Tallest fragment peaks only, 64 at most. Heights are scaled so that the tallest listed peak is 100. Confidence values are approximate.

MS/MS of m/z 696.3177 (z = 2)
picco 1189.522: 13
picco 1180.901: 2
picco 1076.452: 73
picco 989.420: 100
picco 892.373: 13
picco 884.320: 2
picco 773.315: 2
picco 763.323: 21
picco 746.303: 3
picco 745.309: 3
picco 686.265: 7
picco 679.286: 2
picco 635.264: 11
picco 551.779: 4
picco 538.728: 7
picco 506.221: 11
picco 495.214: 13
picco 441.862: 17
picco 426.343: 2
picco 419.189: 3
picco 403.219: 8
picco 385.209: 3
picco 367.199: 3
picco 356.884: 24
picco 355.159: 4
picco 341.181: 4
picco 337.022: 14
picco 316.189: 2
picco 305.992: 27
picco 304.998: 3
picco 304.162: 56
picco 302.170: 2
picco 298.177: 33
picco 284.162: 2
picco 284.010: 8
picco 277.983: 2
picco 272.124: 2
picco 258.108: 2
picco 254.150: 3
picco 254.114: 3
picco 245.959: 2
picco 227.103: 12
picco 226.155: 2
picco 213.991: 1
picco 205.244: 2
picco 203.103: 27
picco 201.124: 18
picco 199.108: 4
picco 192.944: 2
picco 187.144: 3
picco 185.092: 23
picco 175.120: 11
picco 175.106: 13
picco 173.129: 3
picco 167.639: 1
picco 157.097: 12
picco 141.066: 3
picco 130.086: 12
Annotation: y1 +R 175.120, y2 +E 304.162, y3 +D 419.189, y4 +S 506.221, y5 +E 635.264, y6 +Q 763.323, y7 +E 892.373, y8 +P 989.420, y8++ 495.214, y9 +S 1076.452, y9++ 538.728, b2 +TT 203.103, b3 +I 316.189, b4 +S 403.219, y6-H2O 745.309, y6-NH3 746.303, b2-H2O 185.092, b3-H2O 298.177, b4-H2O 385.209, a2 175.106, int(IS-CO) 173.129, int(PE-CO) 199.108, int(IS) 201.124, int(PE) 227.103, int(EQ) 258.108, int(TIS-H2O) 284.162, int(TIS) 302.170, int(PEQ) 355.159, int(PEQESD) 686.265
Peptide: TTISPEQESDER [0.99]
PTMs: none | Chemical formula: C55H90N16O26 | Theoretical neutral mass: 1390.6212 Da | Explained intensity: 73% | Bonds covered: 10 of 11 | Order not shown by the fragments: none

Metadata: The material is from Homo sapiens. Ions fragmented via HCD.